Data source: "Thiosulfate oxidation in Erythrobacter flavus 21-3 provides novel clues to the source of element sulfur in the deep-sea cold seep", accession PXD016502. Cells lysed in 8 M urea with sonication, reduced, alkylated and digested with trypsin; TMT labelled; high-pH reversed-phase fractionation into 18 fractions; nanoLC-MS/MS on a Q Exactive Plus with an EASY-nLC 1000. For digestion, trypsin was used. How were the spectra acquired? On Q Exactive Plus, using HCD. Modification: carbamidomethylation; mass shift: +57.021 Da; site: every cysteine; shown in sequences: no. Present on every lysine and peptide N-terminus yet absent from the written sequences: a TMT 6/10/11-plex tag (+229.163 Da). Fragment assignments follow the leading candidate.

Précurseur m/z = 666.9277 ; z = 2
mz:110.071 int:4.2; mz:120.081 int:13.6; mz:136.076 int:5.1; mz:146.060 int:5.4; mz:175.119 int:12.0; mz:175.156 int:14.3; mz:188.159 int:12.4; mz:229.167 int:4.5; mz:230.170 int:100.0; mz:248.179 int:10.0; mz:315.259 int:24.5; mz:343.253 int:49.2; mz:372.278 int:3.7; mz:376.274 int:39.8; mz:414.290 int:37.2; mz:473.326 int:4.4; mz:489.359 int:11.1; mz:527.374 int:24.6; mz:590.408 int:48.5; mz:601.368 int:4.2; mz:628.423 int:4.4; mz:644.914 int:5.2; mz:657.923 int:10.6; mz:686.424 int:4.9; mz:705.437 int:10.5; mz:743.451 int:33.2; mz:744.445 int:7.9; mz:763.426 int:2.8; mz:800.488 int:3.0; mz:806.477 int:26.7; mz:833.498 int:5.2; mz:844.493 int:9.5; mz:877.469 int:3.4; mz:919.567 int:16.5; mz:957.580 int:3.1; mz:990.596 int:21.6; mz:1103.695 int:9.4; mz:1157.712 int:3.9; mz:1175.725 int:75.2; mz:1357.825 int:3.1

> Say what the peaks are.
376.27 [y1 +K], 489.36 [y2 +L], 590.41 [y3 +T], 705.44 [y4 +D], 806.48 [y5 +T], 919.57 [y6 +L], 990.60 [y7 +A], 343.25 [b1 +L], 414.29 [b2 +A], 527.37 [b3 +L], 628.42 [b4 +T], 743.45 [b5 +D], 844.49 [b6 +T], 957.58 [b7 +L], 315.26 [a1], 657.92 [precursor-H2O++], 230.17 [whole tag]

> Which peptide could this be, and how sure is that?
#1 LALTDTLK 99%

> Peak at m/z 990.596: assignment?
The ion at m/z 990.596 is y7, corresponding to the last 7 residues (ALTDTLK), charge 1+.

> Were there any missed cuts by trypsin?
No site was missed.

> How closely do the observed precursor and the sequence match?
That is an error of -1.6 ppm, since the calculated m/z is 666.9288.

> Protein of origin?
TonB-dependent receptor (EKJ_09160, A0A3T1CGG8), residues 672 to 679; number of other genes with the same peptide: 1.